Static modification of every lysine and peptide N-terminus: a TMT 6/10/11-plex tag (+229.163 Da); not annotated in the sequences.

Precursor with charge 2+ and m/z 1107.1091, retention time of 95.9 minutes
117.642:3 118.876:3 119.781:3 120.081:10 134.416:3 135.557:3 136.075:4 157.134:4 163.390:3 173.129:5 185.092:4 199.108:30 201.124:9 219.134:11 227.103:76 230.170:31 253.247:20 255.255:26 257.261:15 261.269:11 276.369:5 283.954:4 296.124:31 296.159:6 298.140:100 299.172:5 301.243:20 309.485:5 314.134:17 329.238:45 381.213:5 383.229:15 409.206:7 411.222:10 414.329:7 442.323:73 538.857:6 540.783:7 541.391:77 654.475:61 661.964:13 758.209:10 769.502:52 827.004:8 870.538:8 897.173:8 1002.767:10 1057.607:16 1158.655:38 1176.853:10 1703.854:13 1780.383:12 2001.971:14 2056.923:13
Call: VIVLN(+0.98)GSSGTPESLPEALSI (prob. 90%)
Theoretical neutral mass: 2212.2041 Da
Mass error: -0.2 ppm
Measured neutral mass: 2212.204 Da
Marked peaks: internal PEA = 298.140 | b3 = 541.391 | internal PE = 227.103 | b2 = 442.323 | b4 = 654.475 | b5 = 769.502 | b1 = 329.238 | b10 = 1158.655 | tag ion = 230.170 | internal PES-H2O = 296.124 | internal TP = 199.108 | a1 = 301.243 | internal PES = 314.134 | b9 = 1057.607 | y2 = 219.134 | internal LPEA = 411.222 | y2-H2O = 201.124 | a2 = 414.329

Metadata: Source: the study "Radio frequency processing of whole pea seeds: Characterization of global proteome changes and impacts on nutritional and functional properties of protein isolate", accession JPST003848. This sample is of Lathyrus oleraceus subsp. oleraceus origin. Experimental condition: material: seed protein isolate. The proteins were cleaved with trypsin. MS/MS acquired on Q Exactive.